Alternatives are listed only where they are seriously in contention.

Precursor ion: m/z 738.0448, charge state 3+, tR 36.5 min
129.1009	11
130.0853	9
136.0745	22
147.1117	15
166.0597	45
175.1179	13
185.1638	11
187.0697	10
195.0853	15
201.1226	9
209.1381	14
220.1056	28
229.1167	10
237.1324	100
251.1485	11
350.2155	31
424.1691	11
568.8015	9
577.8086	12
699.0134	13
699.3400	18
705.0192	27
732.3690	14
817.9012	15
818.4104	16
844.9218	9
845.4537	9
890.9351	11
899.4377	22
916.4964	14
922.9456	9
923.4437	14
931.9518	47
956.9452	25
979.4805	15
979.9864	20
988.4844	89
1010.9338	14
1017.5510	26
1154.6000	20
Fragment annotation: 175.1179 is y1, 845.4537 is y7, 916.4964 is y8, 1017.5510 is y9, 1154.6000 is y10, 577.8086 is y10++, 844.9218 is y14++, 931.9518 is y16++, 988.4844 is y17++, 705.0192 is y18+++, 237.1324 is b2, 350.2155 is b3, 568.8015 is y10-H2O++, 922.9456 is y16-H2O++, 923.4437 is y16-NH3++, 979.4805 is y17-H2O++, 979.9864 is y17-NH3++, 209.1381 is a2, 732.3690 is prec-NH3+++, 201.1226 is int. LS, 251.1485 is int. HL, 136.0745 is Y immonium
Possible peptides:
1) VHLSSYFSHHTAEELSLVR - fairly confident, 90%
Modifications: none
Chemical formula: C99H150N28O30
Theoretical neutral mass: 2211.1073 Da
Precursor error: +2.4 ppm
Bond coverage: 9 of 18
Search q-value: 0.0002
Measured neutral mass: 2211.113 Da

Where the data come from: Protease: trypsin. Fragmentation: HCD; instrument: Orbitrap Exploris 480.